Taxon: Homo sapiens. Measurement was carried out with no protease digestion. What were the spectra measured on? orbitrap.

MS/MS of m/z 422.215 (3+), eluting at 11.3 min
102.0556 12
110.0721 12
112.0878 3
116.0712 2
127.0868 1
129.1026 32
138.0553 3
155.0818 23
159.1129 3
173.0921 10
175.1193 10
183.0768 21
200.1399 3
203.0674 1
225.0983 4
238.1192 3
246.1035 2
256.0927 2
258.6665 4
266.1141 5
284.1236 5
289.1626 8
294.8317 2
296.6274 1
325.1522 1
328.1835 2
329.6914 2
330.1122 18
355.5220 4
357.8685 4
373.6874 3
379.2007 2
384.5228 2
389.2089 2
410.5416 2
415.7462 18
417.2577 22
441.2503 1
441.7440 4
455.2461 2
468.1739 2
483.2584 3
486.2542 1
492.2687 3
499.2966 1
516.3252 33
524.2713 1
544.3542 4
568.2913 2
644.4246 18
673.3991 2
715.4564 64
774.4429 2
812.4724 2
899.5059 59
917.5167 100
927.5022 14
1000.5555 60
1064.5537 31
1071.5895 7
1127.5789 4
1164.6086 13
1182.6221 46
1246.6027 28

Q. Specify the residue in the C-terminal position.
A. That is arginine (R).

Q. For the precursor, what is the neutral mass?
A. A neutral mass of 1263.623 Da follows from (m/z − 1.00728) × 3.

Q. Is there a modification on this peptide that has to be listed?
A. Yes, this peptide has oxidation on M3.

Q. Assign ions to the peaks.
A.
917.5167: y8
715.4564: y6
1000.5555: y9-64
899.5059: y8-18
516.3252: y4
1064.5537: y9
417.2577: y3
183.0768: b2-18
330.1122: b3-18
415.7462: y7^2
644.4246: y5
102.0556: a1
173.0921: a2
175.1193: y1
289.1626: y2
1071.5895: y10-64
284.1236: b3-64
355.5220: y9^3
258.6665: y4^2
112.0878: immonium R-17
200.1399: internal AK
812.4724: y7-18
379.2007: y10^3
524.2713: y9-17^2
499.2966: y4-17
203.0674: internal SD

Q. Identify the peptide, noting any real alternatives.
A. EAM(ox)SDAKVKNR
ID confidence: almost certain, 99%